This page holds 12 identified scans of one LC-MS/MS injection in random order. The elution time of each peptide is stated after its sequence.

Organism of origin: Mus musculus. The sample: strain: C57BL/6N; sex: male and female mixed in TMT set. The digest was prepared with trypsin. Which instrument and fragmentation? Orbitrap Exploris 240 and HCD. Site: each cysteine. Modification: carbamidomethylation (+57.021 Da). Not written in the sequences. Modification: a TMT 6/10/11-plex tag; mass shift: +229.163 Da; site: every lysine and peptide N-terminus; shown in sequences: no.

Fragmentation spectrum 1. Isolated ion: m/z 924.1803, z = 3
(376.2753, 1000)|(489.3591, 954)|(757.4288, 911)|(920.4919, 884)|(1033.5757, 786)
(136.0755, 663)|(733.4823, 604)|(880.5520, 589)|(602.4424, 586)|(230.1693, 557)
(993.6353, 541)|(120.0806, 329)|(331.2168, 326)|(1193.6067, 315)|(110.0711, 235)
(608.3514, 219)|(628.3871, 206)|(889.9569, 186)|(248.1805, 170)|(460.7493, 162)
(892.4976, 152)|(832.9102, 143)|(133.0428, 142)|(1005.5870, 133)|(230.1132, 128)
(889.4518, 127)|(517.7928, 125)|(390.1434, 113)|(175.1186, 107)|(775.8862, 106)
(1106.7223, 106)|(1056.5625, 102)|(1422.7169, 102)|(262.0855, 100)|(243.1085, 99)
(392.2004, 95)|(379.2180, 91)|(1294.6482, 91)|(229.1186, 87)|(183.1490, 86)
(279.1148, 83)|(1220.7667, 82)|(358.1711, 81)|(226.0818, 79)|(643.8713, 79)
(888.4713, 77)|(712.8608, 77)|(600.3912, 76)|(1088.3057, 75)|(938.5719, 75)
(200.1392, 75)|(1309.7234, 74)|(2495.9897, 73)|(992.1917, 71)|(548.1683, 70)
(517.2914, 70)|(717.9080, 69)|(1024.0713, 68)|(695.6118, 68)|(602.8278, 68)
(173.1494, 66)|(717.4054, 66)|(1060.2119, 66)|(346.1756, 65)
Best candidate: TPTVEYICTQQNILFMLLK
Reliability: 99%
Explained peaks: immonium F 120.08 | immonium C(cam) 133.04 | immonium Y 136.08 | int. VE 229.12 | int. TQ 230.11 | tag ion 230.17 | int. QN 243.11 | int. CT 262.09 | int. FM 279.11 | b_1 331.22 | int. TQQ 358.17 | y_1 376.28 | int. CTQ 390.14 | int. LFM 392.20 | y_2 489.36 | a_4 600.39 | y_3 602.44 | b_4 628.39 | y_4 733.48 | b_5 757.43 | y_5 880.55 | a_6 892.50 | b_6 920.49 | y_6 993.64 | a_7 1005.59 | b_7 1033.58 | y_7 1106.72 | b_8 1193.61 | y_8 1220.77 | b_9 1294.65 | b_10 1422.72
RT: 91.1 min

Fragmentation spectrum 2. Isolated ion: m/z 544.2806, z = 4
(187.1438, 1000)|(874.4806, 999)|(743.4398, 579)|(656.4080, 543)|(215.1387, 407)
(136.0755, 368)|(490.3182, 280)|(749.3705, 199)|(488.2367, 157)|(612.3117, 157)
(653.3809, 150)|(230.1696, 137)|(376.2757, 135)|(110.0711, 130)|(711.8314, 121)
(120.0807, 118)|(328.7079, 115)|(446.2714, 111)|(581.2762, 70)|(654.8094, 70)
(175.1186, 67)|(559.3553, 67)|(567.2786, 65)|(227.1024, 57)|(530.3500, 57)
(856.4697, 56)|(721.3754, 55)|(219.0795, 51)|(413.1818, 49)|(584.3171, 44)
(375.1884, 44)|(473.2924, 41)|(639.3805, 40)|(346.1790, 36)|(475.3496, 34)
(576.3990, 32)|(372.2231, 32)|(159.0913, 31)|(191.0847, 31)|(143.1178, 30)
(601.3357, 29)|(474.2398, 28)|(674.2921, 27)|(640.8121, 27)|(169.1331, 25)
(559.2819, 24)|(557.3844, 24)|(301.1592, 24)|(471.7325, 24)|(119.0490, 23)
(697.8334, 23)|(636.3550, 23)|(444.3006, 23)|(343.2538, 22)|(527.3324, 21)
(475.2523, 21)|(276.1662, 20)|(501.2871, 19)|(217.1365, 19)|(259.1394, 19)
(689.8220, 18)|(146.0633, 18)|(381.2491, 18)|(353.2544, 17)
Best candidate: MNHHPEWFNVYNK
Reliability: 99%
Explained peaks: immonium H 110.07 | immonium F 120.08 | immonium Y 136.08 | immonium W 159.09 | tag ion 230.17 | b_4^2+ 375.19 | y_1 376.28 | int. PEW 413.18 | y_2-17 473.29 | b_2 475.25 | b_6^2+ 488.24 | y_2 490.32 | b_7^2+ 581.28 | a_3 584.32 | b_3 612.31 | y_3-17 636.36 | y_3 653.38 | b_8^2+ 654.81 | int. PEWFN 674.29 | b_9^2+ 711.83 | a_4 721.38 | b_4 749.37
RT: 46.1 min

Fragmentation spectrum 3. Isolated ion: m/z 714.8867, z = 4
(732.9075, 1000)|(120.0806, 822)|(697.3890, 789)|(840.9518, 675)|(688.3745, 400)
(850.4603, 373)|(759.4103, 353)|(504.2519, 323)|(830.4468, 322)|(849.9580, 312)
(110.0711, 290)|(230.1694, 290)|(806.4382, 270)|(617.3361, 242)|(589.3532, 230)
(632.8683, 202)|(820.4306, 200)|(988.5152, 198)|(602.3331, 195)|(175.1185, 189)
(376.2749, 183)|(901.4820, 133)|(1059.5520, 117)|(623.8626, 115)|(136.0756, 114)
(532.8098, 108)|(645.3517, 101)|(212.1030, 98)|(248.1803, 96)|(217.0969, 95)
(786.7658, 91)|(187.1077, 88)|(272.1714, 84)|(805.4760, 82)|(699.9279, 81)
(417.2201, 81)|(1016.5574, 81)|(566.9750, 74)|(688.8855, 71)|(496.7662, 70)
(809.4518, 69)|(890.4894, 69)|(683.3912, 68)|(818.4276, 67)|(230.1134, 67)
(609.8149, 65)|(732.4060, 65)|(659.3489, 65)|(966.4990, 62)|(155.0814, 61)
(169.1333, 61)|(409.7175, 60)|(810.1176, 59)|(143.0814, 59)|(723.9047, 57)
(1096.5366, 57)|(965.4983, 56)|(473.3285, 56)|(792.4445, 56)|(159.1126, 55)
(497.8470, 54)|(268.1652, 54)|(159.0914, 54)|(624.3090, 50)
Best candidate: KNFESLSEAFSVASAAAALSQNR
Reliability: 99%
Explained peaks: immonium F 120.08 | int. AA 143.08 | int. SV-28 159.11 | y_1 175.12 | int. SV 187.11 | int. ASA-18 212.10 | int. ASA 230.11 | tag ion 230.17 | y_3 417.22 | y_4 504.25 | b_5^2+ 532.81 | b_6^2+ 589.35 | y_5 617.34 | b_7-18^2+ 623.86 | b_7^2+ 632.87 | y_6 688.37 | b_8^2+ 697.39 | b_9-18^2+ 723.90 | b_9^2+ 732.91 | y_7 759.41 | b_10^2+ 806.44 | y_8 830.45 | b_11-18^2+ 840.95 | b_11^2+ 849.96 | b_11^2+ isotope 850.46 | b_12-18^2+ 890.49 | y_9 901.48 | y_10 988.52 | y_11 1059.55
Apparently also in the isolation window: LAM[Oxidation]QEFMILPVGASSFR, 3+, precursor 714.71. Ions: y_6 624.31 | b_5 818.43 | y_8 820.43 | b_6 965.50 | b_7 1096.54
RT: 72.3 min

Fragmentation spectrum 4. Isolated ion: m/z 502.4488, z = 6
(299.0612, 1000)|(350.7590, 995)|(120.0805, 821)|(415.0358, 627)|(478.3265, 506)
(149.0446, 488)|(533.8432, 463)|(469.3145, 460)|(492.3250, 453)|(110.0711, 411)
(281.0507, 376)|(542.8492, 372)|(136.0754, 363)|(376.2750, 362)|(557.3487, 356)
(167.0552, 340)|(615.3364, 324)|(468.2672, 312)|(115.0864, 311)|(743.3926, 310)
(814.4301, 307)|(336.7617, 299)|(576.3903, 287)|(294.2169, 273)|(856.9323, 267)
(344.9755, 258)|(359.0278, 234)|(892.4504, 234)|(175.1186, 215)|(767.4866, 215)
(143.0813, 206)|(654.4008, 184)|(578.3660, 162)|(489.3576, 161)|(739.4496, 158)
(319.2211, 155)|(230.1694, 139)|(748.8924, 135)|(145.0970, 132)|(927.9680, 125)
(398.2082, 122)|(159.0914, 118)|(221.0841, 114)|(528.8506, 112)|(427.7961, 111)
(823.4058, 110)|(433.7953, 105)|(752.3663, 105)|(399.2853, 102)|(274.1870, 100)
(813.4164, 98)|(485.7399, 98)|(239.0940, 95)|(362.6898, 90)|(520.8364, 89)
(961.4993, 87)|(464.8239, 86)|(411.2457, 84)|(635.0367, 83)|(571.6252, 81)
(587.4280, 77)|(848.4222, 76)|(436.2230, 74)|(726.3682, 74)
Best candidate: KIPWTAAASELREHFAQFGHVR
Reliability: 99%
Explained peaks: immonium H 110.07 | int. AA-28 115.09 | immonium F 120.08 | int. AA 143.08 | immonium W 159.09 | y_1 175.12 | tag ion 230.17 | y_2 274.19 | b_1^2+ 294.22 | b_2^2+ 350.76 | b_3^2+ 399.29 | y_3 411.25 | y_4 468.27 | b_4^2+ 492.33 | b_5-18^2+ 533.84 | b_5^2+ 542.85 | y_14^3+ 571.63 | b_6^2+ 578.37 | b_1 587.43 | y_5 615.34 | y_6-17 726.37 | y_6 743.39 | y_12^2+ 748.89 | y_13^2+ 813.42 | y_7 814.43 | y_14-17^2+ 848.42 | y_14^2+ 856.93 | y_15^2+ 892.45 | y_16^2+ 927.97 | y_8 961.50
RT: 63.3 min

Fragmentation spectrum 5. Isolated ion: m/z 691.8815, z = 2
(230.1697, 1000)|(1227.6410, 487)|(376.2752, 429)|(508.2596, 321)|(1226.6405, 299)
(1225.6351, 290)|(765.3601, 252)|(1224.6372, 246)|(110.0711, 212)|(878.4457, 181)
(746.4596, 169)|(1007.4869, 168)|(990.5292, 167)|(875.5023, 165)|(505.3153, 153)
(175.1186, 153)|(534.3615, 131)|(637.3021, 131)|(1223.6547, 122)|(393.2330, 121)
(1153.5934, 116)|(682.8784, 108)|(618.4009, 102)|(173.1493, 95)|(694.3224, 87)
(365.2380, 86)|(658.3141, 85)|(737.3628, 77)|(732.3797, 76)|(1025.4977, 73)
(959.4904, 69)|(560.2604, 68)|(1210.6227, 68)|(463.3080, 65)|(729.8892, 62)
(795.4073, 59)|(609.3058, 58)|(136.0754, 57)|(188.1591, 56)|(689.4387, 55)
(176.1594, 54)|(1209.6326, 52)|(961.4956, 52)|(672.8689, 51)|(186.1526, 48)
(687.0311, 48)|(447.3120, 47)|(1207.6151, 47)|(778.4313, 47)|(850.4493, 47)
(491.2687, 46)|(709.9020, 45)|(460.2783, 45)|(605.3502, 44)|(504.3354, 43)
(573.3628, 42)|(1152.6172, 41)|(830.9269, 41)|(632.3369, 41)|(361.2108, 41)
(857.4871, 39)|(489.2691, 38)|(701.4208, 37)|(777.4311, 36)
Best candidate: YDEGAIEK
Reliability: 99%
Explained peaks: immonium Y 136.08 | tag ion 230.17 | a_1 365.24 | y_1 376.28 | b_1 393.23 | y_2 505.32 | b_2 508.26 | a_3 609.31 | y_3 618.40 | b_3 637.30 | prec-18^2+ 682.88 | y_4 689.44 | b_4 694.32 | a_5 737.36 | y_5 746.46 | b_5 765.36 | a_6 850.45 | y_6-18 857.49 | y_6 875.50 | b_6 878.45 | y_7 990.53 | b_7 1007.49
RT: 35.1 min

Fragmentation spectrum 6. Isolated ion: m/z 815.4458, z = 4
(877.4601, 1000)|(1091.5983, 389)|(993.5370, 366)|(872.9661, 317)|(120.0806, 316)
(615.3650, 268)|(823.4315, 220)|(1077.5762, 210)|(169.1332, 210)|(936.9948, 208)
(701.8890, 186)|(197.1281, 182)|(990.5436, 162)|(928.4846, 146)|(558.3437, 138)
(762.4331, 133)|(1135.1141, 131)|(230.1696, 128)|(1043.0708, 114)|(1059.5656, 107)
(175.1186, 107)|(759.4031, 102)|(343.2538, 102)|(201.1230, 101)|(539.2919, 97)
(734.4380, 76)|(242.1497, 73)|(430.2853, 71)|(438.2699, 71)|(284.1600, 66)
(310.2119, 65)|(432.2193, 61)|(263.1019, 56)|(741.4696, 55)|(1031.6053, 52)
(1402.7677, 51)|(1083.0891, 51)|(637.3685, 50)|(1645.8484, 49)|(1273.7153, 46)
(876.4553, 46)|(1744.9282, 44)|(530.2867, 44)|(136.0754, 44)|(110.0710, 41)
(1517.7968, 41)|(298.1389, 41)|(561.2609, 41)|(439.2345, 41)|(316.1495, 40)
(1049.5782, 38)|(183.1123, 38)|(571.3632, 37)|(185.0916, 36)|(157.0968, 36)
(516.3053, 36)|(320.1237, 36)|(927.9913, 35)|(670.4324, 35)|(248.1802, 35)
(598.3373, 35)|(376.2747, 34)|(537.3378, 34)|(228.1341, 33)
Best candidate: ISQGFDISPVLQVQDELEKLEQER
Reliability: 99%
Explained peaks: immonium F 120.08 | int. SP-28 157.10 | int. PV-28 169.13 | y_1 175.12 | int. IS-18 183.11 | int. SP 185.09 | int. PV 197.13 | int. IS 201.12 | int. QV 228.13 | tag ion 230.17 | int. LQ 242.15 | int. FD 263.10 | int. SPV 284.16 | int. DIS-18 298.14 | int. PVL 310.21 | int. DIS 316.15 | int. GFD 320.12 | b_1 343.25 | b_2 430.29 | y_3 432.22 | int. PVLQ 438.27 | y_6^2+ 516.31 | int. PVLQV 537.34 | b_3 558.34 | y_4 561.26 | b_4-17 598.34 | b_4 615.37 | y_8^2+ 637.37 | y_9^2+ 701.89 | a_5 734.44 | y_10^2+ 759.40 | b_5 762.43 | y_11^2+ 823.43 | y_12^2+ 872.97 | b_6 877.46 | y_13-18^2+ 927.99 | y_13-17^2+ 928.48 | y_13^2+ 936.99 | b_7 990.54 | y_14^2+ 993.54 | y_6 1031.61 | y_15^2+ 1043.07 | a_8 1049.58 | b_8-18 1059.57 | b_8 1077.58 | y_16-17^2+ 1083.09 | y_16^2+ 1091.60 | y_17^2+ 1135.11 | y_9 1402.77 | y_10 1517.80 | y_11 1645.85 | y_12 1744.93
RT: 82.9 min

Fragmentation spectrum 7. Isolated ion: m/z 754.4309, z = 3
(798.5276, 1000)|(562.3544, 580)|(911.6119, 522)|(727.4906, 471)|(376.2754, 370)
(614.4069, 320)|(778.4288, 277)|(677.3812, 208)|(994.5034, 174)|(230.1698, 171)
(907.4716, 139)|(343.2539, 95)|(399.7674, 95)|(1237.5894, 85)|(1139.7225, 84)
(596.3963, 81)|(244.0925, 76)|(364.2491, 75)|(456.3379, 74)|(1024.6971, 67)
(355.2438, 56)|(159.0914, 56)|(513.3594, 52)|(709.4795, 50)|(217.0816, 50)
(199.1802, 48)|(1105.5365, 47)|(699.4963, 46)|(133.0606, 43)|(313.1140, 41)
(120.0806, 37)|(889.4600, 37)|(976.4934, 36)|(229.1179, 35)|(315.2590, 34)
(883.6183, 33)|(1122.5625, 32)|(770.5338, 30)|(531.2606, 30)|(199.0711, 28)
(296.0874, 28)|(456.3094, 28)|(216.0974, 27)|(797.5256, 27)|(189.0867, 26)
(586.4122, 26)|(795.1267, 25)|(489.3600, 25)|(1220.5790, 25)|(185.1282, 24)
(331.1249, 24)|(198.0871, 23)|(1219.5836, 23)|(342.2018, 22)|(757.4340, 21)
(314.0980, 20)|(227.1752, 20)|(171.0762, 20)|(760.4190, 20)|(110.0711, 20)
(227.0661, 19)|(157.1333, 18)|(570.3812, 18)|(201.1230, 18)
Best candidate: ILGTLALIDQSETDWK
Reliability: 99%
Explained peaks: int. LA-28 157.13 | immonium W 159.09 | int. LA 185.13 | int. SE-28 189.09 | int. QS-18 198.09 | int. SE-18 199.07 | int. LI-28 199.18 | int. ID-28 201.12 | int. QS 216.10 | int. SE 217.08 | int. LI 227.18 | int. ID 229.12 | tag ion 230.17 | int. DQ 244.09 | int. DQS-18 313.11 | a_1 315.26 | int. DQS 331.12 | int. LID 342.20 | b_1 343.25 | y_1 376.28 | b_2 456.34 | b_3 513.36 | y_2 562.35 | a_4 586.41 | b_4-18 596.40 | b_4 614.41 | y_3 677.38 | a_5 699.50 | b_5-18 709.48 | b_5 727.49 | y_4-18 760.42 | a_6 770.53 | y_4 778.43 | b_6 798.53 | a_7 883.62 | y_5-18 889.46 | y_5 907.47 | b_7 911.61 | y_6-18 976.49 | y_6 994.50 | b_8 1024.70 | y_7-17 1105.54 | y_7 1122.56 | b_9 1139.72 | y_8-18 1219.58 | y_8-18 isotope 1220.58 | y_8 1237.59
RT: 81.4 min

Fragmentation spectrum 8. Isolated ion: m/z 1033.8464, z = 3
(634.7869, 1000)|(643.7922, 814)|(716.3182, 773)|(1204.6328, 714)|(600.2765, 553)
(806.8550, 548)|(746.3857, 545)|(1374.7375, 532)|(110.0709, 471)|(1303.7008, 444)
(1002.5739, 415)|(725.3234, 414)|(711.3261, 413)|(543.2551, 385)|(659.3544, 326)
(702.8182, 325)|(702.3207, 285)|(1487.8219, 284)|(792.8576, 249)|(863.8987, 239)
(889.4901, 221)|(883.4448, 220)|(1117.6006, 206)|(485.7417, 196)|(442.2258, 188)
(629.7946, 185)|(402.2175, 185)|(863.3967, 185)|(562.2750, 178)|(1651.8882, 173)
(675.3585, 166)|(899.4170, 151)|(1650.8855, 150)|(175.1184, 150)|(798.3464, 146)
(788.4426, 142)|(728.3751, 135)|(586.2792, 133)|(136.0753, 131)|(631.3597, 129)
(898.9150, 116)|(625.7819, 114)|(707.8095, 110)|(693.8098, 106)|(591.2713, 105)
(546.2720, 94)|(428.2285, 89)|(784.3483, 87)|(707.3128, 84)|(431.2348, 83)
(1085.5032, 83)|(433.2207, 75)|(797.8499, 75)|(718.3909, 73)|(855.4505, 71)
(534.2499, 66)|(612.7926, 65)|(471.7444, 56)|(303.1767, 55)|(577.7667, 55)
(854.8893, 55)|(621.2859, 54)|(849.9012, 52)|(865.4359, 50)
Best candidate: GDSGLSHSDNSYYLAVSDLTLLMQQR
Reliability: 99%
Explained peaks: immonium H 110.07 | immonium Y 136.08 | y_1 175.12 | y_2 303.18 | b_2 402.22 | y_3 431.23 | b_7-18^2+ 433.22 | b_7^2+ 442.23 | b_8^2+ 485.74 | b_9-18^2+ 534.25 | b_9^2+ 543.26 | b_4 546.27 | y_4 562.28 | b_10-18^2+ 591.27 | b_10^2+ 600.28 | a_5 631.36 | b_11-18^2+ 634.79 | b_11^2+ 643.79 | b_5 659.35 | y_5 675.36 | b_12-18^2+ 716.32 | a_6 718.39 | b_12^2+ 725.32 | b_6-18 728.38 | b_6 746.39 | y_6 788.44 | b_13-18^2+ 797.85 | b_13-17^2+ 798.35 | b_13^2+ 806.86 | b_14-17^2+ 854.89 | a_7 855.45 | b_14^2+ 863.40 | b_14^2+ isotope 863.90 | b_7-18 865.44 | b_7 883.44 | y_7 889.49 | b_15^2+ 898.92 | b_15^2+ isotope 899.42 | y_8 1002.57 | b_9 1085.50 | y_9 1117.60 | y_10 1204.63 | y_11 1303.70 | y_12 1374.74 | y_13 1487.82 | y_14 1650.89 | y_14 isotope 1651.89
RT: 75.5 min

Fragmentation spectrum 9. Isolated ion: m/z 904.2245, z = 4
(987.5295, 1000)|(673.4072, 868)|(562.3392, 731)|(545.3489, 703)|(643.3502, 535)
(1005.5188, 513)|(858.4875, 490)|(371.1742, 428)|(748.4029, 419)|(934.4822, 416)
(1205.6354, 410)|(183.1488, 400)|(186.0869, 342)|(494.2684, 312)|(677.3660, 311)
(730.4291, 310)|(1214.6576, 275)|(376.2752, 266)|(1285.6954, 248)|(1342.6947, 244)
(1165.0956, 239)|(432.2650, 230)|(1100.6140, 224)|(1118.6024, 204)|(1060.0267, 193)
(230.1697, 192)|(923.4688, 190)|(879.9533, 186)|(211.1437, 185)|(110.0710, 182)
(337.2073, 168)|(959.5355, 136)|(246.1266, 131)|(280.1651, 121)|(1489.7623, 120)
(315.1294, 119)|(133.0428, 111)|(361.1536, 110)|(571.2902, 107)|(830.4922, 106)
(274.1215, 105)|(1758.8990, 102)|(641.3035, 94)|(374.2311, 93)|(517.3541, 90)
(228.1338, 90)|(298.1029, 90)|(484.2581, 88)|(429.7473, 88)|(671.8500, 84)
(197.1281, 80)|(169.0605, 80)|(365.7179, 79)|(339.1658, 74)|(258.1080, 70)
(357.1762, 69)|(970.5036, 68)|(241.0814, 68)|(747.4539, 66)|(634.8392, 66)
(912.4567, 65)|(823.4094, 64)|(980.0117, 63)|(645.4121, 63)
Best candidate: TTIQGQEINAPICISPTAFHSIAWADGEK
Reliability: 99%
Explained peaks: immonium H 110.07 | immonium C(cam) 133.04 | int. PI-28 183.15 | int. QG 186.09 | int. PI 211.14 | int. IN 228.13 | tag ion 230.17 | int. IC-28 246.13 | int. QE 258.11 | int. IC 274.12 | int. GQE 315.13 | int. EIN-18 339.17 | int. EIN 357.18 | int. CIS 361.15 | int. PIC 371.17 | y_1 376.28 | b_2 432.27 | int. PICI 484.26 | a_3 517.35 | b_3 545.35 | y_3 562.34 | int. PICIS 571.29 | int. PTAFHS 641.30 | a_4 645.41 | y_10^2+ 671.85 | b_4 673.41 | y_4 677.37 | b_5 730.43 | y_5 748.40 | a_6 830.49 | b_6 858.49 | y_14^2+ 879.95 | y_15^2+ 923.47 | y_6 934.48 | a_7 959.54 | b_7-17 970.50 | y_16^2+ 980.01 | b_7 987.53 | y_7 1005.52 | y_17^2+ 1060.03 | b_8 1100.61 | y_8 1118.60 | y_19^2+ 1165.10 | y_9 1205.64 | b_9 1214.66 | b_10 1285.70 | y_10 1342.69 | y_11 1489.76 | y_14 1758.90
RT: 66.7 min

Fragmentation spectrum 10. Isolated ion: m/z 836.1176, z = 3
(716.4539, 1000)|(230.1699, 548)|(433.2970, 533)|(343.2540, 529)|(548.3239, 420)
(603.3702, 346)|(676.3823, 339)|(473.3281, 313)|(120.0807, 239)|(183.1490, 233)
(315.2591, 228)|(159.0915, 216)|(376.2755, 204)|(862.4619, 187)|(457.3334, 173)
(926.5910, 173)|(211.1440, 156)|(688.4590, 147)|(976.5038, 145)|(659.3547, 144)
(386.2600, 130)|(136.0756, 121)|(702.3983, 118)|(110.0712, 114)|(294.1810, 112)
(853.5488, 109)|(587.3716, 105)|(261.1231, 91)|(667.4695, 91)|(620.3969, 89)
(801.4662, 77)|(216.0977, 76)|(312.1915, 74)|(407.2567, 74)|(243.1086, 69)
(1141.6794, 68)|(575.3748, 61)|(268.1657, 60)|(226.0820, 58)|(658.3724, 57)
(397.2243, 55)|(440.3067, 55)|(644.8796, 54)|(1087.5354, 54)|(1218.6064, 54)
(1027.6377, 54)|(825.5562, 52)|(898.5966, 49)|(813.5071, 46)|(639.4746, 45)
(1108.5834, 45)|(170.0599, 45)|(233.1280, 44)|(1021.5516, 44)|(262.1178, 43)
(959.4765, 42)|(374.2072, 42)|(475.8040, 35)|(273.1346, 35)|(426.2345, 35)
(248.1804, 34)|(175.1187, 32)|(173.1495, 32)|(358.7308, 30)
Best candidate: IPYLPITNFNQNWQDGK
Reliability: 99%
Explained peaks: immonium F 120.08 | immonium Y 136.08 | immonium W 159.09 | int. LP-28 183.15 | int. LP 211.14 | int. TN 216.10 | tag ion 230.17 | int. PY-28 233.13 | int. NQ 243.11 | int. PY 261.12 | int. NF 262.12 | int. PIT-18 294.18 | int. PIT 312.19 | a_1 315.26 | b_1 343.25 | int. PYL 374.21 | y_1 376.28 | int. PITN 426.23 | y_2 433.30 | b_2 440.31 | y_3 548.32 | a_3 575.37 | b_3 603.37 | y_4-18 658.37 | y_4-17 659.35 | y_4 676.38 | a_4 688.46 | b_4 716.45 | b_5 813.51 | y_5 862.46 | a_6 898.60 | b_6 926.59 | y_6-17 959.48 | y_6 976.50 | b_7 1027.64 | y_7-17 1087.54 | b_8 1141.68 | y_8 1218.61
RT: 73.6 min

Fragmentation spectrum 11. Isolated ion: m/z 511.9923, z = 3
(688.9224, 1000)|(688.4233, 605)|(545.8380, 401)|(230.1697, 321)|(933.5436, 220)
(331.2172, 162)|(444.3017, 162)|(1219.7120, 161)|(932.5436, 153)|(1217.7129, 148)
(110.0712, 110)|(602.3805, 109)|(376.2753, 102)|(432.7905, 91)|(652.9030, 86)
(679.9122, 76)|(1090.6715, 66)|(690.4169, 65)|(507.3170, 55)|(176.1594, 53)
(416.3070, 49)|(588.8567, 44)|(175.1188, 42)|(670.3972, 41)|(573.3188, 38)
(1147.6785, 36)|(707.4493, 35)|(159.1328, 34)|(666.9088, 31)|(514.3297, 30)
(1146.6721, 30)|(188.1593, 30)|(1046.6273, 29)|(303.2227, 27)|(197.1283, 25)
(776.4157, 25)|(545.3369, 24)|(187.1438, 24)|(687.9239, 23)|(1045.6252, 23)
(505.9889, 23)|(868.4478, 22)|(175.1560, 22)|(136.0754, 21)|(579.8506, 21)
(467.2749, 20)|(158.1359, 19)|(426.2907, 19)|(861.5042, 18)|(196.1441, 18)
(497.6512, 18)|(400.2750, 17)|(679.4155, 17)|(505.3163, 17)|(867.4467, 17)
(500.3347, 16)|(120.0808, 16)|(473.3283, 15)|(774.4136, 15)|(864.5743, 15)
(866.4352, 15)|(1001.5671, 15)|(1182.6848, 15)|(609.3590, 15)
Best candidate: TIPEKMK
Reliability: 99%
Explained peaks: tag ion 230.17 | a_1 303.22 | b_1 331.22 | y_1 376.28 | a_2 416.31 | b_2-18 426.29 | y_3^2+ 432.79 | b_2 444.30 | prec-18^3+ 505.99 | y_2 507.32 | b_5^2+ 514.33 | y_5^2+ 545.84 | b_6^2+ 579.85 | y_6^2+ 602.38 | b_4 670.40 | y_3 864.57 | y_5 1090.67
RT: 36.3 min

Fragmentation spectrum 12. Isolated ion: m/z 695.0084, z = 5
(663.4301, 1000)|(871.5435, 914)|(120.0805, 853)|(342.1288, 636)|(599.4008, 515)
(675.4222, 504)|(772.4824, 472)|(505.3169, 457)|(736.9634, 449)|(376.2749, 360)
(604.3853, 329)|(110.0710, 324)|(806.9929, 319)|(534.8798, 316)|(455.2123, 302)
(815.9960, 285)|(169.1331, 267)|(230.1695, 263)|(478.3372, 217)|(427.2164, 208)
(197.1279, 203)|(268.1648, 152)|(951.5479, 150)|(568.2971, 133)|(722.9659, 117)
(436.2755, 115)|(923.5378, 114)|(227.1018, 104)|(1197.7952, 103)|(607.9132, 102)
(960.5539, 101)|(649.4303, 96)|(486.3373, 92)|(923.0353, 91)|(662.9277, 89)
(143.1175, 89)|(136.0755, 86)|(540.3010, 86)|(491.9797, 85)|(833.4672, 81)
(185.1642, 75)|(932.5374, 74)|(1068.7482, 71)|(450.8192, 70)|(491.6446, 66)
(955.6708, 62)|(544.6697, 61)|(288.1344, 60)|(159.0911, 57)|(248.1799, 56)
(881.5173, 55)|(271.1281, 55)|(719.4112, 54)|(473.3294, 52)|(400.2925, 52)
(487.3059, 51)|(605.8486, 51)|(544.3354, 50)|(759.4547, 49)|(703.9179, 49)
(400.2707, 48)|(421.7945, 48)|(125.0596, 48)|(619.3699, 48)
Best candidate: KAIALLEQFASMTGIPEDIIPVAVEK
Reliability: 99%
Explained peaks: immonium F 120.08 | int. PV-28 169.13 | int. PV 197.13 | int. PE 227.10 | tag ion 230.17 | int. GIP 268.16 | int. PED 342.13 | y_1 376.27 | b_4^2+ 421.79 | y_6^2+ 436.28 | int. IPED 455.21 | b_5^2+ 478.34 | y_2-18 487.31 | y_2 505.32 | b_6^2+ 534.88 | int. PEDII 568.30 | b_7^2+ 599.40 | y_3 604.39 | b_8^2+ 663.43 | y_4 675.42 | b_9^2+ 736.96 | b_10^2+ 772.48 | b_11-18^2+ 806.99 | b_11^2+ 816.00 | y_6 871.54 | b_12^2+ 881.52 | b_13-18^2+ 923.04 | b_13-18^2+ isotope 923.54 | b_14-18^2+ 951.55 | b_5 955.67 | b_14^2+ 960.55 | b_6 1068.75 | b_7 1197.80
RT: 96.4 min